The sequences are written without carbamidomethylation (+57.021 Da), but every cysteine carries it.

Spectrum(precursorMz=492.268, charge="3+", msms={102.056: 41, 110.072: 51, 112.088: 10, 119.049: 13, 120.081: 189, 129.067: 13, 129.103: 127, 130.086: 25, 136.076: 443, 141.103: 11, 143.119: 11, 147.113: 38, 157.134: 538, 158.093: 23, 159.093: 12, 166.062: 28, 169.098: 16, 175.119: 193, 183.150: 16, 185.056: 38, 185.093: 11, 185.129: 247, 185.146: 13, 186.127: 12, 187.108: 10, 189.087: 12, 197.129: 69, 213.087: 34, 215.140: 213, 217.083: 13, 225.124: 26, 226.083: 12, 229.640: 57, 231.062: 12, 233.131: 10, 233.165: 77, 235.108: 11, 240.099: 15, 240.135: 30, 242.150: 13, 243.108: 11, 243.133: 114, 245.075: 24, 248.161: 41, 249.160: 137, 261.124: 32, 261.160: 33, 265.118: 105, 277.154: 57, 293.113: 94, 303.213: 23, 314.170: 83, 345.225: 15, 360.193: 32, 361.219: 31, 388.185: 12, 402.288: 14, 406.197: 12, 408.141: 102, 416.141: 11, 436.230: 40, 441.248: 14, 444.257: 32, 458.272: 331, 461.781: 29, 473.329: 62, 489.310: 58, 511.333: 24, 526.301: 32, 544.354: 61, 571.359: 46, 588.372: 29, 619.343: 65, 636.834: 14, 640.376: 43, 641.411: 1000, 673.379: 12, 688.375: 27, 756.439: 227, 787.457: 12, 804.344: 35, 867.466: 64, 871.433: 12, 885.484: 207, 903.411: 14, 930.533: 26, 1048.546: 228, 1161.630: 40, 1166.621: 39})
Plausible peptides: {"ALELYEDPAAVKR": "99%"}
Molecular formula: C66H107N17O21 | Intensity explained: 69% | Bond coverage: 10 of 12 | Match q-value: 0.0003 | Source protein: Clathrin heavy chain (SMACR_05963, A0A8S8ZQY1) | Residues: 630-642 | Residues whose order the peaks leave open: A1-L2
Interpreted peaks: y1 = 175.119; y2 = 303.213; y3 = 402.288; y5 = 544.354; y6 = 641.411; y7 = 756.439; y8 = 885.484; y9 = 1048.546; y10 = 1161.630; b2 = 185.129; b3 = 314.170; y1-NH3 = 158.093; y8-H2O = 867.466; y11-H2O++ = 636.834; a2 = 157.134; int PA-CO = 141.103; int PA = 169.098; int DP-CO = 185.093; int DP = 213.087; int LE-CO = 215.140; int ED-CO = 217.083; int LE-H2O = 225.124; int PAA = 240.135; int AAV = 242.150; int LE = 243.133; int ED = 245.075; int LY-CO = 249.160; int YE-CO = 265.118; int LY = 277.154; int YE = 293.113; int ELY-H2O = 388.185; int ELY = 406.197; int YED = 408.141; Imm-E = 102.056; Imm-R-NH3 = 112.088; Imm-Y = 136.076

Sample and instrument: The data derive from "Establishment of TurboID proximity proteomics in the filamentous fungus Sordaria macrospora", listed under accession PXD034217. In terms of species, the sample is from Sordaria macrospora. The sample: material: mycelium; medium: Sordaria Westergaard's medium with 50 nM biotin and 40 mg/L arginine; time: 4 days growth; treatment: biotin boost 10 µM, 30 min; extract: biotin affinity purification (Strep-Tactin). Protease: trypsin. Data acquired on Q Exactive HF. The software merged each recognised isotope cluster into one peak at charge 1.